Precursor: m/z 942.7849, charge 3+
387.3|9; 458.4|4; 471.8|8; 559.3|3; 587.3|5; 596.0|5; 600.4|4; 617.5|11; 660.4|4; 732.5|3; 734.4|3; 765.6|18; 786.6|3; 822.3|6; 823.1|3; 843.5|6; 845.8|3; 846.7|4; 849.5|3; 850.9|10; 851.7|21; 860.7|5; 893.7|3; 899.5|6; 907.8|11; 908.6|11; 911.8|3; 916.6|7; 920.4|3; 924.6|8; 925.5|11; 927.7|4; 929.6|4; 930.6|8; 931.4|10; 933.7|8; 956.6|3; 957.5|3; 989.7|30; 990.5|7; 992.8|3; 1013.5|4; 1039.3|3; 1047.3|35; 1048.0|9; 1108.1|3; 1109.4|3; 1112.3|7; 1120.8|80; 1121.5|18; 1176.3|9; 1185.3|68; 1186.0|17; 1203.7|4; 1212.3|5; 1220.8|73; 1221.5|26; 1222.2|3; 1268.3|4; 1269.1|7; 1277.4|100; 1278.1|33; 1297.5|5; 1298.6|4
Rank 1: C[+57.0215]ILAEFDYNGNPLETFPIDQGKER, 99%
Modifications: carbamidomethylation on C1 | Molecular formula: C125H188N32O41S | Monoisotopic mass: 2825.3330 Da | Share of listed intensity explained: 63% | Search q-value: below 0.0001 | Measured neutral mass: 2825.333 Da
Explained peaks: b3 (387.3); b4 (458.4); y8++ (471.8); b5 (587.3); y5 (617.5); y6 (732.5); b6 (734.4); y13++ (765.6); b7 (849.5); y15++ (850.9); y16++ (907.8); y8-NH3 (925.5); y17++ (989.7); y18++ (1047.3); b9-NH3 (1109.4); y19++ (1120.8); y20-H2O++ (1176.3); y20++ (1185.3); y21++ (1220.8); y22++ (1277.4); b11 (1297.5); b11 isotope (1298.6)

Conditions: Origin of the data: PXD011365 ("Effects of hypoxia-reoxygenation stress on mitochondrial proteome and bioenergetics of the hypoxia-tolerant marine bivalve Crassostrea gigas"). organism=Magallana gigas. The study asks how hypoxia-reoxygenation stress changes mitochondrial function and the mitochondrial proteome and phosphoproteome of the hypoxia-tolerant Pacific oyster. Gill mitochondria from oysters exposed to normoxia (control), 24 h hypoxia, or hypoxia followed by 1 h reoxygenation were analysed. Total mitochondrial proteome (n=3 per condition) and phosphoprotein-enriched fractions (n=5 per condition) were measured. The sample: material: gill mitochondria; extract: phosphoprotein-enriched mitochondrial proteins. Cleaved with trypsin. Fragment tolerance: 0.5 m/z.